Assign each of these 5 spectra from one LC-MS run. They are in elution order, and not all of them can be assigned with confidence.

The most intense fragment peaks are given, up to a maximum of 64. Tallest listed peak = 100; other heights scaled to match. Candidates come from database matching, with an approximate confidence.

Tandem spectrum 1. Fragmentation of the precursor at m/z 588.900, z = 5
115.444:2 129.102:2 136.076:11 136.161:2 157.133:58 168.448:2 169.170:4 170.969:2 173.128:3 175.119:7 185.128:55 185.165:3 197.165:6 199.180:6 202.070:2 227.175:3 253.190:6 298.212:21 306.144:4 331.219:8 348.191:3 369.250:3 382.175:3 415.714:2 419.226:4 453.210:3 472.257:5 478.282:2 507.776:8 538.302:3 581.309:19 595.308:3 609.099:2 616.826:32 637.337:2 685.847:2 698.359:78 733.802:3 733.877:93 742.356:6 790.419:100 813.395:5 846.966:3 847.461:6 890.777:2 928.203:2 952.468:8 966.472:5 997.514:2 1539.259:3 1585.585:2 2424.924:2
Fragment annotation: 136.076 -> immonium Y, 157.133 -> internal-AL-CO, 175.119 -> y1, 185.128 -> internal-AL, 199.180 -> internal-LL-CO, 227.175 -> internal-LL, 298.212 -> internal-ALL, 306.144 -> internal-AYA, 331.219 -> y2, 348.191 -> internal-LAY, 369.250 -> internal-ALLA, 382.175 -> internal-YAF, 415.714 -> y7²⁺, 419.226 -> internal-LAYA, 453.210 -> internal-AYAF, 472.257 -> y8²⁺, 507.776 -> y9²⁺, 581.309 -> y10²⁺, 616.826 -> y11²⁺, 698.359 -> y12²⁺, 733.877 -> y13²⁺, 742.356 -> y6-NH3, 790.419 -> y14²⁺, 813.395 -> y7-NH3, 846.966 -> y15²⁺, 847.461 -> y15²⁺ iso1, 997.514 -> y9-NH3
Interpretation: EGSQ(+0.98)GSHVYTKALLAYAFALAGNQERR at M+2
Estimated probability: 50%
Other possibilities: EGSQGSHVYTKALLAYAFALAGNQERR at M+3 (40%)
Deamidation and a 13C precursor both add about 1 Da.

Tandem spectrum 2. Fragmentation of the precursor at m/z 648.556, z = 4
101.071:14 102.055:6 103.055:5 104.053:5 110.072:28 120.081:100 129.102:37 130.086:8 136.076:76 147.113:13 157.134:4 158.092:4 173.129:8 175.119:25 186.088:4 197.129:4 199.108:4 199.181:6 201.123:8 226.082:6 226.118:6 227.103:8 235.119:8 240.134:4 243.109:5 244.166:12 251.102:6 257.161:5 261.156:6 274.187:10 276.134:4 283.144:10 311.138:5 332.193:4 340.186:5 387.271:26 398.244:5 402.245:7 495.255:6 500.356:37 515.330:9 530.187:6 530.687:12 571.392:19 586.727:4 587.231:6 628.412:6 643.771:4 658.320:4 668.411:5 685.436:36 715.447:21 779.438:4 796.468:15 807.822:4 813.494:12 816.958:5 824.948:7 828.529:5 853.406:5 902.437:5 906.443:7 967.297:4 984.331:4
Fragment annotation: 101.071 -> a1, 102.055 -> immonium E, 120.081 -> immonium F, 136.076 -> immonium Y, 158.092 -> y1-NH3, 175.119 -> y1, 186.088 -> internal-NA, 226.082 -> b2-NH3, 243.109 -> b2, 257.161 -> y2-NH3, 274.187 -> y2, 276.134 -> internal-QF, 387.271 -> y3, 500.356 -> y4, 571.392 -> y5, 668.411 -> y6-NH3, 685.436 -> y6, 796.468 -> y7-NH3, 813.494 -> y7, 967.297 -> b7-NH3
Interpretation: QNC(+119.00)DQFEKLGEYGFQNALIVR
Estimated probability: 35%
Other possibilities: none in contention

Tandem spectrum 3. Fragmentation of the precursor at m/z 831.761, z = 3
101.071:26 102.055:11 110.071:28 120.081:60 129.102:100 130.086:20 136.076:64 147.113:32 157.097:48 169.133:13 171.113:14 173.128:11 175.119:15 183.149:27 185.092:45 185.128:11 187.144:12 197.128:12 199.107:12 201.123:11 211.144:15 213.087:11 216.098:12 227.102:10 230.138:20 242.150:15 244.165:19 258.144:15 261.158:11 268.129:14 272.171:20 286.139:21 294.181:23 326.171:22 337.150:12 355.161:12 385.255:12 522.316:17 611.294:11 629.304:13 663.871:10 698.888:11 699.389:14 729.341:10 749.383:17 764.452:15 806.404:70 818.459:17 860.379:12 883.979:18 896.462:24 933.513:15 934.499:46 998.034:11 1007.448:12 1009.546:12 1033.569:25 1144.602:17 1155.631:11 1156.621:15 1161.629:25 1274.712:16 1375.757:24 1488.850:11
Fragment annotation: 101.071 -> immonium Q, 102.055 -> immonium E, 120.081 -> immonium F, 129.102 -> y1-H2O, 130.086 -> y1-NH3, 147.113 -> y1, 157.097 -> a2, 171.113 -> internal-PT-CO, 185.092 -> b2, 199.107 -> internal-PT, 242.150 -> internal-IQ, 258.144 -> a3, 261.158 -> internal-FL, 268.129 -> b3-H2O, 286.139 -> b3, 294.181 -> y2, 337.150 -> b4-H2O, 355.161 -> b4, 749.383 -> y6, 806.404 -> y7, 818.459 -> y14²⁺, 934.499 -> y8, 1033.569 -> y9, 1144.602 -> y10-NH3, 1161.629 -> y10, 1274.712 -> y11, 1375.757 -> y12, 1488.850 -> y13
Interpretation: SPTS(-18.01)QEVM(+15.99)FLTIQVKGPTQEFK
Estimated probability: 75%
Other possibilities: SPT(-18.01)SQEVM(+15.99)FLTIQVKGPTQEFK (5%); SPTSQE(-18.01)VM(+15.99)FLTIQVKGPTQEFK (5%)
The fragments leave the site open.

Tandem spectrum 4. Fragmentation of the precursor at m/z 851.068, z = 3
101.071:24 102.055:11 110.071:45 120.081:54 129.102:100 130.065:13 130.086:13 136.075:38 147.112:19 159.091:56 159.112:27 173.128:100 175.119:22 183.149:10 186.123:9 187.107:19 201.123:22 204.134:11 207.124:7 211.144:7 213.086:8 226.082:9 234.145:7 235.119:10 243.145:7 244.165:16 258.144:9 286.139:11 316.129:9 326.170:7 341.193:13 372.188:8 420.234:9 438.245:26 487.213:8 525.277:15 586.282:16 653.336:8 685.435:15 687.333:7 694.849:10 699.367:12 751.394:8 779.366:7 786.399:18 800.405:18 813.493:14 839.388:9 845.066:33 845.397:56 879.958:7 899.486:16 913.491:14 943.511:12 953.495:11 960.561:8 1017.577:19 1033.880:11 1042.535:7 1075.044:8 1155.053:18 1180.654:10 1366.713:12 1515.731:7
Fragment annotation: 101.071 -> a1, 102.055 -> immonium E, 120.081 -> immonium F, 136.075 -> immonium Y, 175.119 -> y1, 226.082 -> b2-NH3, 685.435 -> y6, 694.849 -> y12²⁺, 751.394 -> y13²⁺, 813.493 -> y7, 845.066 -> parent-H2O³⁺, 845.397 -> parent-NH3³⁺, 879.958 -> y15²⁺, 953.495 -> y16²⁺, 960.561 -> y8, 1017.577 -> y9, 1075.044 -> y18²⁺, 1155.053 -> y19²⁺, 1180.654 -> y10
Interpretation: QNC(+57.02)DQFEKLGEYGFQNALIVR with a sodium ion in place of a proton (+21.982 Da) (unlocalised)
Estimated probability: 90%
Other possibilities: none in contention

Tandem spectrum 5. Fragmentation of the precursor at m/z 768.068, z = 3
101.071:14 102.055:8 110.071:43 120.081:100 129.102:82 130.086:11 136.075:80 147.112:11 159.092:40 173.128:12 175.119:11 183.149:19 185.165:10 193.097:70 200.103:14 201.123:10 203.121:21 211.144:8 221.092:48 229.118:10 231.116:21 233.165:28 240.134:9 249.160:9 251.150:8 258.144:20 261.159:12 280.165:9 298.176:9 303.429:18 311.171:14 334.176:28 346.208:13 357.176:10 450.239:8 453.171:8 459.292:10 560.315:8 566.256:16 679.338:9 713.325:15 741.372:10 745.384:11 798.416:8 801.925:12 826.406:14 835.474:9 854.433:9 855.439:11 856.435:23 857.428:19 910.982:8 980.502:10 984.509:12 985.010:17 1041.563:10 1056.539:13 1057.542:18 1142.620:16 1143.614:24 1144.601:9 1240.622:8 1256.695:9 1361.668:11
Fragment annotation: no ion series assigned
Interpretation: none found

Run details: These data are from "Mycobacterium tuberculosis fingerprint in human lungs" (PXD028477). Species in the dataset: Homo sapiens and Mycobacterium tuberculosis H37Rv. Recorded for this sample: material: exhaled breath condensate; extract: total protein, trypsin digest. Proteolysis was carried out with trypsin. The experiment used Q Exactive HF-X as its mass spectrometer.